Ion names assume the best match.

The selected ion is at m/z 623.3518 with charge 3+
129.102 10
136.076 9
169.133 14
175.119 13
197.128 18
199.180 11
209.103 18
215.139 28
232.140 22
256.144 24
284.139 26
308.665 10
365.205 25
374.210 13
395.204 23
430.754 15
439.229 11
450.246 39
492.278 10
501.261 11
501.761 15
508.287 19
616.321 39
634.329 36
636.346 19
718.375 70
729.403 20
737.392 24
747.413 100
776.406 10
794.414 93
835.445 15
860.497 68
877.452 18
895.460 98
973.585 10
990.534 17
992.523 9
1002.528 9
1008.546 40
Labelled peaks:
y1	175.119
y2	232.140
y3	395.204
y4	508.287
y5	636.346
y6	737.392
y7	794.414
y8	895.460
y9	1008.546
b2	209.103
b5	450.246
b7	634.329
b8	747.413
b8++	374.210
b9	860.497
b9++	430.754
b10	973.585
y7-H2O	776.406
y8-H2O	877.452
y8-H2O++	439.229
y9-H2O	990.534
b7-H2O	616.321
b7-H2O++	308.665
b8-H2O	729.403
b8-H2O++	365.205
internal LT-H2O	197.128
internal LT	215.139
imm Y	136.076
Putative peptide: HALGAPSLLLTGTQLYGR (prob. 99%)
Chemical formula: C84H138N24O24 | Calculated monoisotopic mass: 1867.0316 Da | Source protein: Integrin alpha-IIb (ITGA2B, P08514) | Position in protein: 369-386 | Protein's organism: Homo sapiens | Observed mass: 1867.034 Da | Stretches of unproven order: H1-A2, L3-A5, P6-S7

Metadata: The sample material stems from Homo sapiens. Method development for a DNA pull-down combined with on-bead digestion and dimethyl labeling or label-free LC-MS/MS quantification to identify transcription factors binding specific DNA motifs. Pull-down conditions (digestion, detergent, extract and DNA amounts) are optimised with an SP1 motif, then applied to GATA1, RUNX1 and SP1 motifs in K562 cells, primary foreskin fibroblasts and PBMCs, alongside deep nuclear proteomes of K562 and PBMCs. Spectra were acquired by HCD fragmentation.